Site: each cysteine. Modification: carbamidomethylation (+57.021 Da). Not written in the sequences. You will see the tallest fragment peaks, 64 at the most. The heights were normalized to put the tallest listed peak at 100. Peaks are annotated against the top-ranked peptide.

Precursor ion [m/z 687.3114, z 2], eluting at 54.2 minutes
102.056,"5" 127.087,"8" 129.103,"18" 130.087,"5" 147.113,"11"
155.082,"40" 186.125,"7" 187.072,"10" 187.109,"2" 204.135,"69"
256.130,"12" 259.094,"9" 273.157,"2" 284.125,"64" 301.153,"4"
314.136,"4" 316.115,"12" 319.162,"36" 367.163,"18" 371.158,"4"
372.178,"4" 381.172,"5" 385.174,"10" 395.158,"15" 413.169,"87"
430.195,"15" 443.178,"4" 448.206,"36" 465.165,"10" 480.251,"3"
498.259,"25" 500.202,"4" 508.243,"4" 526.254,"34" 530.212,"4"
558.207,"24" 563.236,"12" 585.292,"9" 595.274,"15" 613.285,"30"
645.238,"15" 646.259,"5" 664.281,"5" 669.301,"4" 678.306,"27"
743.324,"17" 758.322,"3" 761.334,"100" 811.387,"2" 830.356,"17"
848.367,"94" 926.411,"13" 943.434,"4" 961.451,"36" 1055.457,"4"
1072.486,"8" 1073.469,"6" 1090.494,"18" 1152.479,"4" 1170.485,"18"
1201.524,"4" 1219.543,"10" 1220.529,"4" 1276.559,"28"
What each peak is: 147.113 [y1 +K], 204.135 [y2 +G], 319.162 [y3 +N(deam)], 448.206 [y4 +E], 563.236 [y5 +D], 664.281 [y6 +T], 761.334 [y7 +P], 381.172 [y7²⁺], 848.367 [y8 +S], 961.451 [y9 +L], 1090.494 [y10 +E], 1219.543 [y11 +E], 1276.559 [y12 +G], 155.082 [b2 +PG], 284.125 [b3 +E], 413.169 [b4 +E], 526.254 [b5 +L], 613.285 [b6 +S], 811.387 [b8 +PT], 926.411 [b9 +D], 1055.457 [b10 +E], 1170.485 [b11 +N(deam)], 129.103 [y1-H2O], 130.087 [y1-NH3], 186.125 [y2-H2O], 187.109 [y2-NH3], 301.153 [y3-H2O], 430.195 [y4-H2O], 743.324 [y7-H2O], 830.356 [y8-H2O], 943.434 [y9-H2O], 1072.486 [y10-H2O], 1073.469 [y10-NH3], 1201.524 [y11-H2O], 395.158 [b4-H2O], 508.243 [b5-H2O], 595.274 [b6-H2O], 1152.479 [b11-H2O], 127.087 [a2], 256.130 [a3], 385.174 [a4], 498.259 [a5], 585.292 [a6], 678.306 [p-H2O²⁺], 187.072 [int(GE)], 259.094 [int(EE)], 314.136 [int(PTD)], 316.115 [int(GEE)], 372.178 [int(EEL)], 443.178 [int(PTDE)], 558.207 [int(PTDEN(deam))], 102.056 [E immonium]
First choice: PGEELSPTDEN(deam)GK, probability 0.99
Bond coverage: 12 of 12; Protein: Aldo-keto reductase family 1 member C3 (AKR1C3, P42330); Measured neutral mass: 1372.608 Da; Order not shown by the fragments: none

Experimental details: The biological source of the sample is Homo sapiens. Experimental condition: material: colorectal tissue, microdissected cells (FFPE); clinical group: adenoma. Protein digestion was performed with trypsin. Fragmented by HCD.